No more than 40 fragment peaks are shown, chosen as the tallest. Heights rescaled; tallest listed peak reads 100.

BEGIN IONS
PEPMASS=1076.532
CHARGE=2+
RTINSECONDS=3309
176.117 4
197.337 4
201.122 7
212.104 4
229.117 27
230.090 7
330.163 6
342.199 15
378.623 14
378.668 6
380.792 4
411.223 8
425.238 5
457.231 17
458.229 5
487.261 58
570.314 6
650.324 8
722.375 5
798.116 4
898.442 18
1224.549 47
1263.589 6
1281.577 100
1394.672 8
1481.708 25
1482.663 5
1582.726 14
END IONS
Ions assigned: 201.12: a2 | 212.10: int. PN | 229.12: b2 | 330.16: int. DLT | 342.20: b3 | 457.23: b4 | 487.26: y5 | 570.31: b5 | 650.32: y6 | 898.44: y8 | 1224.55: y11 | 1263.59: y12-H2O | 1281.58: y12 | 1394.67: y13 | 1481.71: y14 | 1582.73: y15
ID: DIIDLTSLGPNDTFYPASGR [0.99]
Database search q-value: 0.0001 | Protein match: DnaJ domain-containing protein (TGGT1_232050, S7V2Q7) | Position in protein: 287-306 | Taxon: Toxoplasma gondii

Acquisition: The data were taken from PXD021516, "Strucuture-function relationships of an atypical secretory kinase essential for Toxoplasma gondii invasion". The sample analysed here came from Toxoplasma gondii GT1. Protease: trypsin. Spectra from Q Exactive Plus.